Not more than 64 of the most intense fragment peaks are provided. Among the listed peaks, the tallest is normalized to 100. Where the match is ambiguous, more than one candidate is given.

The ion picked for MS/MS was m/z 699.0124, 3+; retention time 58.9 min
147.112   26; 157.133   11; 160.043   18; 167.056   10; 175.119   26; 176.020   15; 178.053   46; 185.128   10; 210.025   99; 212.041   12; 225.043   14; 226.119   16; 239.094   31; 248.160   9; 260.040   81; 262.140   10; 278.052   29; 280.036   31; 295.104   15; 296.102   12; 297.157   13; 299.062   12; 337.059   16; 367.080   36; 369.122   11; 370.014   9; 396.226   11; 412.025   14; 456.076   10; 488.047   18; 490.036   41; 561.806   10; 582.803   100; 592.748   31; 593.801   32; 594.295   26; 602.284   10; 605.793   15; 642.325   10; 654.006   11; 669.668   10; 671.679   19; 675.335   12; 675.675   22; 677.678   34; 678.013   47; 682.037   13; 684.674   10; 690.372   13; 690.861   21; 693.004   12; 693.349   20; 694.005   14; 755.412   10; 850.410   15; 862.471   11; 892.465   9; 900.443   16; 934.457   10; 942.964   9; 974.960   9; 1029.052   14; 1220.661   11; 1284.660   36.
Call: APQVYTIPPPKEQM(+15.99)AKDK with a calcium ion in place of two protons (+37.947 Da) (unlocalised)
Assignment confidence: very low, 35%
Other candidates: -
Neutral mass: 2094.015 Da
Fragment ions: {"147.112": "y1", "262.140": "y2", "297.157": "b3", "396.226": "b4", "642.325": "b6-H2O", "675.335": "y17^3+", "675.675": "y17^3+ isotope", "677.678": "precursor-CH4SO^3+", "678.013": "precursor-CH4SO^3+ isotope", "693.004": "precursor-H2O^3+", "755.412": "b7-H2O", "850.410": "y14^2+", "974.960": "b17^2+"}

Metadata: The study's record names Homo sapiens and Mus musculus. The digestion used trypsin. Mass spectrometer: Q Exactive.